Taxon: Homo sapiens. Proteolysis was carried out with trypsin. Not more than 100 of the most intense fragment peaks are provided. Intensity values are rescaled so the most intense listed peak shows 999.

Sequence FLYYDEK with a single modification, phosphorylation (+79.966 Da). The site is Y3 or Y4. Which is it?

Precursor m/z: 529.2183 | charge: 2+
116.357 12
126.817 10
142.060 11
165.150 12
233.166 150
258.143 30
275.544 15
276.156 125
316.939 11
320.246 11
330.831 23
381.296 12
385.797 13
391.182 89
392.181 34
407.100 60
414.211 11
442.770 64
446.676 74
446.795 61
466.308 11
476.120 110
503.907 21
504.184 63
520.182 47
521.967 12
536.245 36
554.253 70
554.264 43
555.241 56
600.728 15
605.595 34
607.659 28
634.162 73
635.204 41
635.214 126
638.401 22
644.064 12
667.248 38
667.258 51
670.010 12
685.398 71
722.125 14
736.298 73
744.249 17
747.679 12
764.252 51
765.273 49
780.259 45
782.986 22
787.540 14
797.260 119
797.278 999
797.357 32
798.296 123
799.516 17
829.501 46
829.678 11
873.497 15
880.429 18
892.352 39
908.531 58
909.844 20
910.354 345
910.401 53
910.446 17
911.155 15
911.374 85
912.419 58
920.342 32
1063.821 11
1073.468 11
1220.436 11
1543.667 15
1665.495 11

Y3 is the modified position, so the peptide reads FLY(ph)YDEK. The modification must be on Y3, not on Y4, to fit b3 at 504.184 and y4 at 554.253.

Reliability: 99%
Fragment assignments: y5 at 797.278 | y6 at 910.354 | a2 at 233.166 | internal LY(ph)YD at 635.214 | y2 at 276.156 | y3 at 391.182 | y6-18^2 at 446.676 | y4 at 554.253 | b3 at 504.184 | internal Y(ph)Y at 407.100 | internal LY(ph)Y at 520.182 | y5-17 at 780.259 | y6-18 at 892.352 | b4 at 667.248 | y4-18 at 536.245 | y2-18 at 258.143